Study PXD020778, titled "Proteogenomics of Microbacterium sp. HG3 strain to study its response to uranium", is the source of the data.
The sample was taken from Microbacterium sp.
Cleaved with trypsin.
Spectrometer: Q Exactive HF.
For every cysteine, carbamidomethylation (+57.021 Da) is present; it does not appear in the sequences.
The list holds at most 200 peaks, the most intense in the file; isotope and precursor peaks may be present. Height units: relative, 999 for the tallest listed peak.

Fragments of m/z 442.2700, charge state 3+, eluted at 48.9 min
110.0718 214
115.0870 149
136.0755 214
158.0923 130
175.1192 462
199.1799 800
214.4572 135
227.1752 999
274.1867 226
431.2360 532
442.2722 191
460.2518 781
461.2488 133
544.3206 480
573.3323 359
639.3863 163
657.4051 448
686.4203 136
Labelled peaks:
m/z 175.1192: y1
m/z 274.1867: y2
m/z 460.2518: y4
m/z 573.3323: y5
m/z 686.4203: y6
m/z 639.3863: b6
m/z 158.0923: y1-17
m/z 442.2722: precursor^3+
Possible identities:
#1 TKALPQLLGEVR (90%)
Mods: none
Calculated mass: 1323.7874 Da
Precursor error: +0.6 ppm
Explained intensity: 37%
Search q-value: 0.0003
Measured neutral mass: 1323.788 Da
Stretches of unproven order: T1-Q6, G9-E10